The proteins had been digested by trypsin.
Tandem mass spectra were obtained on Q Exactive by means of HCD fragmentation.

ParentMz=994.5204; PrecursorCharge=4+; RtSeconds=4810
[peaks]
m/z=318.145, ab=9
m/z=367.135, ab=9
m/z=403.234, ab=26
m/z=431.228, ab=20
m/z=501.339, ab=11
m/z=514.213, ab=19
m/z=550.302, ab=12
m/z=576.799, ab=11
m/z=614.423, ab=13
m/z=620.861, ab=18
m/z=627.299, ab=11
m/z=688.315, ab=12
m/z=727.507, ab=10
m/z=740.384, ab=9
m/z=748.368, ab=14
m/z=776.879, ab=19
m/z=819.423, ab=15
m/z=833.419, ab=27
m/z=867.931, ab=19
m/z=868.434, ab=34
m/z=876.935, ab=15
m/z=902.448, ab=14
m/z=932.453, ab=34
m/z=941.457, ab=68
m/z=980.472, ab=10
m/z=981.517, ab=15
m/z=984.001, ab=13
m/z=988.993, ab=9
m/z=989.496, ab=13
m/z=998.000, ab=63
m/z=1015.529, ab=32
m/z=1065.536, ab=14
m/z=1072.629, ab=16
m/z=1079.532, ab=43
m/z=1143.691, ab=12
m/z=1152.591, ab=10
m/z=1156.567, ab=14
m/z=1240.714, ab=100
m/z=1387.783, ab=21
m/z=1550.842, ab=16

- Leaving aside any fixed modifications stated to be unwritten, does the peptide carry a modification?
  No, there is none to report.

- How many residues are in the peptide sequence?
  It has 35 residues.

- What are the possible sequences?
  HNDAHLTLIHIDDGLSELYPGIYFPATEDILQLLK
Match confidence: 99%

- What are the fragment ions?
  int YPG: 318.145
b3+: 367.135
int LYPG: 431.228
y4+: 501.339
int PATED: 514.213
b10++: 576.799
y5+: 614.423
y11++: 620.861
int PATEDI: 627.299
b6+: 688.315
y6+: 727.507
b13++: 748.368
b14++: 776.879
b15++: 833.419
b16-H2O++: 867.931
b16-H2O++ M+1: 868.434
b16++: 876.935
b8+: 902.448
b17-H2O++: 932.453
b17++: 941.457
b18-H2O++: 988.993
b18-H2O++ M+1: 989.496
b18++: 998.000
b9+: 1015.529
y9+: 1072.629
b19++: 1079.532
b10+: 1152.591
b21++: 1156.567
y11+: 1240.714
y12+: 1387.783
y13+: 1550.842